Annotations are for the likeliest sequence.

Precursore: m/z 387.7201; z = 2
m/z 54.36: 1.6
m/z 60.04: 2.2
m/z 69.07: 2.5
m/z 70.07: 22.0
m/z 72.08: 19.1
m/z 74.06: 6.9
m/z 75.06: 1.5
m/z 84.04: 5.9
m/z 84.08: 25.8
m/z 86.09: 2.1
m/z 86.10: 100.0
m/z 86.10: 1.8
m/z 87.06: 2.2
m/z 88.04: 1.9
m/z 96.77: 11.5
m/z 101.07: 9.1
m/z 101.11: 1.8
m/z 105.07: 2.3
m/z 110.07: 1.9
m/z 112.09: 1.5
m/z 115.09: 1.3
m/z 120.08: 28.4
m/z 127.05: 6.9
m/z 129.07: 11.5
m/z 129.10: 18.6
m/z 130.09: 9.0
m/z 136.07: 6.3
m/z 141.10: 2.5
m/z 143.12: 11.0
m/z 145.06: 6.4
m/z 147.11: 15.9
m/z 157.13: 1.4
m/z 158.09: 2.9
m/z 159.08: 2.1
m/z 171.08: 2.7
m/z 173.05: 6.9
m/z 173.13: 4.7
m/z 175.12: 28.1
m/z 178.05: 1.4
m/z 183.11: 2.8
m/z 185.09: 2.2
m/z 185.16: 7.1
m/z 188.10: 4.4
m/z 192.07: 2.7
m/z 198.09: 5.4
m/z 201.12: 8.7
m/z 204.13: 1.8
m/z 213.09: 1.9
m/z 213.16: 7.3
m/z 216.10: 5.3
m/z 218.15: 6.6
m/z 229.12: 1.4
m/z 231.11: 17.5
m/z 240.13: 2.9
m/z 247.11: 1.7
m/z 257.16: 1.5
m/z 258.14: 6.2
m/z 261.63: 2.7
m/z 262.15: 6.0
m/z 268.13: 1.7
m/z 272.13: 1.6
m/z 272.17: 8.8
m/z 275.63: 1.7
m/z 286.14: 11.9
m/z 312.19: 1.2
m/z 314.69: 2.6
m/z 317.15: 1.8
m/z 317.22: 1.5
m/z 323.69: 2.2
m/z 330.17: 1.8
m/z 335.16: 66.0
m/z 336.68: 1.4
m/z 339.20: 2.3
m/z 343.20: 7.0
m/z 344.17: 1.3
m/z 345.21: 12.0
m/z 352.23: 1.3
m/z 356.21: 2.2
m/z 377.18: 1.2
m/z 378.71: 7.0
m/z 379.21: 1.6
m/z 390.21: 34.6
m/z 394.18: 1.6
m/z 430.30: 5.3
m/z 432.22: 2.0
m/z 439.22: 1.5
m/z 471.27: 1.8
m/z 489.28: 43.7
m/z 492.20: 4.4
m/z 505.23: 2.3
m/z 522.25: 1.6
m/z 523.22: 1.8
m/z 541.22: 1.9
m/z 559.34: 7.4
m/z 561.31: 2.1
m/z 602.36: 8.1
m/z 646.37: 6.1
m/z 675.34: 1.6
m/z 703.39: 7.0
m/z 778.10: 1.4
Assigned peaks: immonium L/I 86.10, immonium K-NH3 84.08, immonium V 72.08, y1-H2O 129.10, y1 147.11, b2 129.07, a2 101.07, y1-NH3 130.09, y2-NH3 201.12, y5 559.34, parent-H2O++ 378.71, y7 703.39, y7-H2O++ 343.20, y2 218.15, y6 646.37, immonium E-H2O 84.04, b3-H2O 198.09, y4 430.30, b3 216.10, a3 188.10, y6-H2O++ 314.69, immonium S 60.04, y6++ 323.69, immonium K 101.11, int. SEL 330.17, parent-NH3++ 379.21, y3 317.22
ID: AGSELVAK (99%)
PTMs: none
Formula: C33H59N9O12
Mass error: -3.4 ppm
Intensity explained: 39%
Order not fixed by the main ion series: none

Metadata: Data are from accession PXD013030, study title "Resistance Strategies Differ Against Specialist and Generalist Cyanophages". Sample details: organism: Synechococcus; treatment: cyanophage infection. The digesting enzyme was trypsin. The instrument was Q Exactive, and the fragmentation method was HCD.